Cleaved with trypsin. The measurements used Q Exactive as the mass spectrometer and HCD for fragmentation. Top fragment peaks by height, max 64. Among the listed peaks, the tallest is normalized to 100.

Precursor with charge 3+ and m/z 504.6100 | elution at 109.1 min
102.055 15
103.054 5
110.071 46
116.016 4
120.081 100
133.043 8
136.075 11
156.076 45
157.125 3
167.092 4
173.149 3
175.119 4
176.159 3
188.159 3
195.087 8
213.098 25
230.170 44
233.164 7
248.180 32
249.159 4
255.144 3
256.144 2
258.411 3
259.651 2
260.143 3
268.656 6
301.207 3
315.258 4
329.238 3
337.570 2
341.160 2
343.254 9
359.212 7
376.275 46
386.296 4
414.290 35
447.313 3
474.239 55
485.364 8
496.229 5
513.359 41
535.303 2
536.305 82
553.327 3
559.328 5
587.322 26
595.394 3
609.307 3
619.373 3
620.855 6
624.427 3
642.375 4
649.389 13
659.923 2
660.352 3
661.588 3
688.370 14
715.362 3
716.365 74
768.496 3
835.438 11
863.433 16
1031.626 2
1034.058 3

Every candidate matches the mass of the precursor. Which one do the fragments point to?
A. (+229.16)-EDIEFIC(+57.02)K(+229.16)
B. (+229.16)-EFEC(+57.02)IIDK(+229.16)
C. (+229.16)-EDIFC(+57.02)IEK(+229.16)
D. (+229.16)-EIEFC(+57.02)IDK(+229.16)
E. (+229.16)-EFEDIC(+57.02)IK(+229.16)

Option A: (+229.16)-EDIEFIC(+57.02)K(+229.16).

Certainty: near certain
Labelled peaks:
Imm-E	102.055
Imm-F	120.081
Imm-C(cam)	133.043
whole tag	230.170
y2-NH3++	260.143
y2++	268.656
b1	359.212
y1	376.275
b2	474.239
y2	536.305
a3	559.328
b3	587.322
y3	649.389
a4	688.370
b4	716.365
a5	835.438
b5	863.433